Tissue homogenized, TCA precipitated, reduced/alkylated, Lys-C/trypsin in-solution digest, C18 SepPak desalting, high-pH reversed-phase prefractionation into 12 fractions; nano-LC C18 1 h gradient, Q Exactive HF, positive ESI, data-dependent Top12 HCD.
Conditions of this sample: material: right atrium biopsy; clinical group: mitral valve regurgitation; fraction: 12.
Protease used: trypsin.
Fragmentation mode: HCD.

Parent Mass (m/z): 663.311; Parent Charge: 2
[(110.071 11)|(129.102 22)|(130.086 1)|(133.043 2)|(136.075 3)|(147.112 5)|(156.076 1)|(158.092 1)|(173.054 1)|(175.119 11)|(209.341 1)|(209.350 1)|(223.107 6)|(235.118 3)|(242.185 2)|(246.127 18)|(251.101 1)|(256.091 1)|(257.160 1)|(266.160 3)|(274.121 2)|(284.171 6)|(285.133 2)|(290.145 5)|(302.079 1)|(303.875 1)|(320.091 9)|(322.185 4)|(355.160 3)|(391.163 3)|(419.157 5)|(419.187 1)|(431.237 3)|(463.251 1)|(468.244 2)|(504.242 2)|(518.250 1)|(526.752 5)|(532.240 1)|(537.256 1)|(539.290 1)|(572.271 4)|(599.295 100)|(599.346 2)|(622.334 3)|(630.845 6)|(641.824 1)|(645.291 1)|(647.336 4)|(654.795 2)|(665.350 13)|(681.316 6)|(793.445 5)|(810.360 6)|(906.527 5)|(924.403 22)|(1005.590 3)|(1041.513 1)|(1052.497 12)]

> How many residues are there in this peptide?
The peptide has 10 residues.

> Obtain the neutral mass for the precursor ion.
1324.607 Da, found by subtracting 1.00728 from the m/z and multiplying the difference by 2.

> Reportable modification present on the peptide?
Yes. What should be reported: carbamidomethylation on C1 and deamidation on N9.

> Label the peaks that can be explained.
ion	m/z
a1	133.04
Y immonium	136.08
y1-17	158.09
y1	175.12
a2	246.13
b2	274.12
y2	290.15
y3	419.19
y4	518.25
y8^2	526.75
precursor-17^2	654.80
y5	681.32
y6	810.36
y7	924.40
y8	1052.50

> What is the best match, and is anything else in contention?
{"C(cam)LKNEYVEN(deam)R": "99%"}